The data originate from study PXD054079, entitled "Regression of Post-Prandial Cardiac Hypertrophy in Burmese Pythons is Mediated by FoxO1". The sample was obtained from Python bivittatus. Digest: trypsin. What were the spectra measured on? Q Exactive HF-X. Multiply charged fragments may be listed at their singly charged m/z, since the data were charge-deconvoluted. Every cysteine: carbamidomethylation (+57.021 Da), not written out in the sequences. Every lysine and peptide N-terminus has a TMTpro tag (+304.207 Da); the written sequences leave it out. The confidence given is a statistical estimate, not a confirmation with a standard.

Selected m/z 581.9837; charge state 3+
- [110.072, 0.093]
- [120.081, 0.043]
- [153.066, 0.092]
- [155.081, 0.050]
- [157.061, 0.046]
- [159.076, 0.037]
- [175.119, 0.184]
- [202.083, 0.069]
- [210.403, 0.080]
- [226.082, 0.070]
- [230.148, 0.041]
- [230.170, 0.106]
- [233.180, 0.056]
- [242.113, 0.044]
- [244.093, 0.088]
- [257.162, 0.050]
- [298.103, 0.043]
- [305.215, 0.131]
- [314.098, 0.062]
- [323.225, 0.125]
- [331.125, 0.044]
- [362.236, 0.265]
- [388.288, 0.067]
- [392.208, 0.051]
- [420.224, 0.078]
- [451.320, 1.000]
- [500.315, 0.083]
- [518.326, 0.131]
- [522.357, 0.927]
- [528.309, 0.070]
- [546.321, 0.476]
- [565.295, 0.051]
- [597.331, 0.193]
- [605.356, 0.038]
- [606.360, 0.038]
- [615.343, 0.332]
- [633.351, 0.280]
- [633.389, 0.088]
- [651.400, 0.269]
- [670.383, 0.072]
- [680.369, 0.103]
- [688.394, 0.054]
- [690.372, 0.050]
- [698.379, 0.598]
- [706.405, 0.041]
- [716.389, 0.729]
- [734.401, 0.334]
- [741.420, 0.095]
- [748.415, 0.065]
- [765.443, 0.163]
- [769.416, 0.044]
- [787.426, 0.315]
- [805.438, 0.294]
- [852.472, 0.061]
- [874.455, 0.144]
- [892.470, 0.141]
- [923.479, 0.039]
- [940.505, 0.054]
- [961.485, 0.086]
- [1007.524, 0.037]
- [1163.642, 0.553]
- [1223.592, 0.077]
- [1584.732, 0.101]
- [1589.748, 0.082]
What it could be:
1) GPSSTASSNEAK: 0.99
Mods: only the fixed ones; Elemental formula: C60[13C]14H124N16[15N]4O27; Theoretical neutral mass: 1742.9296 Da; Mass error: -0.2 ppm; Backbone bonds with an ion: 10 of 11; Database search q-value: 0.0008; Neutral mass: 1742.929 Da
Labelled peaks: y1 451.320; y2 522.357; y3 651.400; y4 765.443; y5 852.472; b1 362.236; b3 546.321; b4 633.351; b5 734.401; b6 805.438; b7 892.470; y3-H2O 633.389; y4-NH3 748.415; b3-H2O 528.309; b4-H2O 615.343; b5-H2O 716.389; b6-H2O 787.426; b7-H2O 874.455; b8-H2O 961.485; a3 518.326; a4 605.356; a5 706.405; int AS 159.076; int SN 202.083; int NE-H2O 226.082; int NE 244.093; int SNE 331.125; intact tag 305.215